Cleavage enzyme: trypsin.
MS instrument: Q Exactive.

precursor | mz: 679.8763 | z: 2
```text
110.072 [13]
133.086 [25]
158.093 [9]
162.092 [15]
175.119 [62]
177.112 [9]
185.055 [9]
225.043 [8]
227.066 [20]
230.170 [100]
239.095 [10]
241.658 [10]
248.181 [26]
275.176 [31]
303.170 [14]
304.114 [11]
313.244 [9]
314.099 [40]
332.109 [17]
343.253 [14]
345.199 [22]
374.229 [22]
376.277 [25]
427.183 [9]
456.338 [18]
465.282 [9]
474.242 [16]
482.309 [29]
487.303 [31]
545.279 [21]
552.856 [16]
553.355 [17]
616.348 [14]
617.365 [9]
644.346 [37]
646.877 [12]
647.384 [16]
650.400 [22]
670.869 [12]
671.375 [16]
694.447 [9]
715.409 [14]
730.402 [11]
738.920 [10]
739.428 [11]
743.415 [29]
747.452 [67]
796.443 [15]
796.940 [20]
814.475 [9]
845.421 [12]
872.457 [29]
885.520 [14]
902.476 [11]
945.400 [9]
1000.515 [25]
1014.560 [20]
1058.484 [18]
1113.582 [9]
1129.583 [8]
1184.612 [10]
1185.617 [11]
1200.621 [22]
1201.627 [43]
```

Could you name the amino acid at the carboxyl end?
Arginine, i.e. R.

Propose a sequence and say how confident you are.
1. (tmt)-DEAVVEQIAR (0.99)

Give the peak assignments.
y1 +R 175.119
y4 +QIA 487.303
y5 +E 616.348
y6 +V 715.409
y7 +V 814.475
y8 +A 885.520
y9 +E 1014.560
b1 +(tmt)-D 345.199
b2 +E 474.242
b3 +A 545.279
b4 +V 644.346
b5 +V 743.415
b6 +E 872.457
b7 +Q 1000.515
y1-NH3 158.093
precursor-H2O^2 670.869
precursor-NH3^2 671.375
cleaved tag 230.170

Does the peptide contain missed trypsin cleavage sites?
Zero missed sites.

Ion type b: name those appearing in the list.
b1, b2, b3, b4, b5, b6 and b7.

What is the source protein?
Myb-binding protein 1A (Mybbp1a, Q7TPV4), residues 466 to 475.